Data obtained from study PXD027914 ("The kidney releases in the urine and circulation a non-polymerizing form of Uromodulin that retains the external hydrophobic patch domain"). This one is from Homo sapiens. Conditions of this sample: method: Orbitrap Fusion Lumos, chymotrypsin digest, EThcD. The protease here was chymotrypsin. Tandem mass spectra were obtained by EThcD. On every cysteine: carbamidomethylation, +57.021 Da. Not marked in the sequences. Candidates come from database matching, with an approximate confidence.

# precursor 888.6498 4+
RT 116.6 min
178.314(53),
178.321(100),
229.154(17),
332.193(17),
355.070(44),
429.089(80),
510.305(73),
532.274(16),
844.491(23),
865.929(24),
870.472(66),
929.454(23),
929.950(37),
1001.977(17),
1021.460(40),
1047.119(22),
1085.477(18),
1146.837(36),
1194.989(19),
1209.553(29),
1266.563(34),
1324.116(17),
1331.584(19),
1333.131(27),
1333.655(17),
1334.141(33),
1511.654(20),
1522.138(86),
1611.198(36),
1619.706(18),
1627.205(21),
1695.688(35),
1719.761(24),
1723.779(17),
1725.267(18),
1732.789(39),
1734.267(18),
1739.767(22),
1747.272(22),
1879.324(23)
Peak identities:
* 229.154 = y2 +PL
* 1732.789 = y31²⁺
* 510.305 = z5
* 929.454 = z16²⁺
* 1266.563 = z22²⁺
* 1611.198 = z28²⁺
* 1047.119 = b28³⁺
* 332.193 = c4
* 532.274 = c6 +EA
* 1021.460 = c10
* 1695.688 = c16
* 1194.989 = c21²⁺
* 1522.138 = c27²⁺
* 1627.205 = c29²⁺ +LP
* 1723.779 = y31-H2O²⁺
* 929.950 = z16²⁺+i
Assignment: SAVGEASICEDDWNSGERFTCTVTHTDLPSPL (confidence 0.90)
Mods: only the fixed ones
Formula: C149H227N41O56S2
Theoretical neutral mass: 3550.5617 Da
Precursor mass error: +2.4 ppm
Bond coverage: 10 of 31
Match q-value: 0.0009
Protein match: Immunoglobulin heavy constant mu (IGHM, P01871)
Position in protein: 283-314
Residues whose order the peaks leave open: A2-G4, E5-A6, S7-E10, D11-G16, E17-C21, T22-D27, P31-L32